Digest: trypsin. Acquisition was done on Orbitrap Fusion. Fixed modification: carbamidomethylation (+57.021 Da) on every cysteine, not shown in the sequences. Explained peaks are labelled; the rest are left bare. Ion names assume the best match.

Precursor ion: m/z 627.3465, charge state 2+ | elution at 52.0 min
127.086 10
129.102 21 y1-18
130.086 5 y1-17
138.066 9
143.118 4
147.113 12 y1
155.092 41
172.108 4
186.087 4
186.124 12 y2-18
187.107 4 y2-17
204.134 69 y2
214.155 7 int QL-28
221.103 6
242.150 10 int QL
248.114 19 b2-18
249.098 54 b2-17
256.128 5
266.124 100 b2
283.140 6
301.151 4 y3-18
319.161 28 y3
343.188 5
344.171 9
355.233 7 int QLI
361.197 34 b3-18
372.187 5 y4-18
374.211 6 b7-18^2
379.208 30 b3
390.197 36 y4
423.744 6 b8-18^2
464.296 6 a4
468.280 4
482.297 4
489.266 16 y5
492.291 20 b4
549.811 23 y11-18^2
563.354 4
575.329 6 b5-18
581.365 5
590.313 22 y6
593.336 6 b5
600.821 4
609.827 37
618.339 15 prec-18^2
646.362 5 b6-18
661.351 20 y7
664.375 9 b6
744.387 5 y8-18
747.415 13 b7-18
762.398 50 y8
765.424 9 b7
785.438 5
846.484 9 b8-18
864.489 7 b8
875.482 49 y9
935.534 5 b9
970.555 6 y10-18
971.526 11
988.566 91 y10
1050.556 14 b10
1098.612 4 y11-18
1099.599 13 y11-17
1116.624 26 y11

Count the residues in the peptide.
Residue count: 12.

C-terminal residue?
K, lysine.

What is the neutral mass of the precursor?
The m/z less the proton mass (1.00728), all multiplied by 2, is 1252.678 Da.

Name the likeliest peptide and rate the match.
HQLITATVADGK
Confidence: 0.99

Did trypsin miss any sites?
None were missed.